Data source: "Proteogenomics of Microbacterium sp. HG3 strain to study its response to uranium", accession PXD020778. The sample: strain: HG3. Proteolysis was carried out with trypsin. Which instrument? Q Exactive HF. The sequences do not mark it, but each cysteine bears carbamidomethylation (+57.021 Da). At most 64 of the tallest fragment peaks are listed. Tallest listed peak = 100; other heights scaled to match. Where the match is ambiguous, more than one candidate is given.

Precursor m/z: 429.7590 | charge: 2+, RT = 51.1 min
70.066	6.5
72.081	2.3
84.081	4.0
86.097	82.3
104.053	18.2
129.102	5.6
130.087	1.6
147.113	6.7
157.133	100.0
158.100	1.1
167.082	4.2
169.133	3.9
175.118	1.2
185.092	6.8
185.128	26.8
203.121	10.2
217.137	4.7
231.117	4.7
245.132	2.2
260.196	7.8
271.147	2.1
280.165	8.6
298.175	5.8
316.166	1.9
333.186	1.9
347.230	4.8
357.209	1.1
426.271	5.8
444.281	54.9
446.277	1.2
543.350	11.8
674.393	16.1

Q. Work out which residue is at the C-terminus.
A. It is lysine (K).

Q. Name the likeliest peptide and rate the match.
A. ALMVPSIK (prob. 99%)

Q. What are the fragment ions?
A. 70.066 -> imm P | 72.081 -> imm V | 84.081 -> imm K-NH3 | 86.097 -> imm L/I | 104.053 -> imm M | 129.102 -> y1-H2O+ | 130.087 -> y1-NH3+ | 147.113 -> y1+ | 157.133 -> a2+ | 167.082 -> int. PS-H2O | 185.092 -> int. PS | 185.128 -> b2+ | 203.121 -> int. MV-CO | 217.137 -> int. LM-CO | 231.117 -> int. MV | 245.132 -> int. LM | 260.196 -> y2+ | 280.165 -> int. PSI-H2O | 298.175 -> int. PSI | 316.166 -> b3+ | 347.230 -> y3+ | 426.271 -> y4-H2O+ | 444.281 -> y4+ | 543.350 -> y5+ | 674.393 -> y6+